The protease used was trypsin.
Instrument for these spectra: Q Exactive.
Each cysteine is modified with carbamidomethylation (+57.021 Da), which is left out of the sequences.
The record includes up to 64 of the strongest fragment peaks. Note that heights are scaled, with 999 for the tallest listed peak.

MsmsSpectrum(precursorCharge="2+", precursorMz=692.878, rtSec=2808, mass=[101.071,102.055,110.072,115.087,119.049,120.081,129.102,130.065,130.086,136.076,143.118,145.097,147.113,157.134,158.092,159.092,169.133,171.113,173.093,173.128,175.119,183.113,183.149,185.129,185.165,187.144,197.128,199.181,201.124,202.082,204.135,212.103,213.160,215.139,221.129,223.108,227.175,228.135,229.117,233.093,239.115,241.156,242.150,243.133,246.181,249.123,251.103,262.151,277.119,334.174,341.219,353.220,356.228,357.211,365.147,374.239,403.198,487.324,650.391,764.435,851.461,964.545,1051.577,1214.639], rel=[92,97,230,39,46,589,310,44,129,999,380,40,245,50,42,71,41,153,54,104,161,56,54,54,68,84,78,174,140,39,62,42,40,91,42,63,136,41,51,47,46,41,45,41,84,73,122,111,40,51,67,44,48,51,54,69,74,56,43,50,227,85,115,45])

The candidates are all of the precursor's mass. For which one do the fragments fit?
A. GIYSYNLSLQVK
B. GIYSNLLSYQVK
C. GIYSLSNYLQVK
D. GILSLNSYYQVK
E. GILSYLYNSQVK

Best fit: C
The matched b and y ions number 9 for A, 8 for B, 12 for C, 5 for D and 6 for E.

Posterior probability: 99%
Peak annotations:
m/z 101.07: immonium Q
m/z 129.10: y1-H2O+
m/z 130.09: y1-NH3+
m/z 136.08: immonium Y
m/z 143.12: a2+
m/z 147.11: y1+
m/z 171.11: b2+
m/z 173.13: int SL-CO
m/z 183.11: int SL-H2O
m/z 201.12: int SL
m/z 202.08: int SN
m/z 223.11: int YS-CO
m/z 228.14: int QV
m/z 233.09: int YS-H2O
m/z 242.15: int LQ
m/z 246.18: y2+
m/z 251.10: int YS
m/z 334.17: b3+
m/z 341.22: int LQV
m/z 356.23: y3-H2O+
m/z 357.21: y3-NH3+
m/z 365.15: int SNY
m/z 374.24: y3+
m/z 403.20: b4-H2O+
m/z 487.32: y4+
m/z 650.39: y5+
m/z 764.44: y6+
m/z 851.46: y7+
m/z 964.55: y8+
m/z 1051.58: y9+
m/z 1214.64: y10+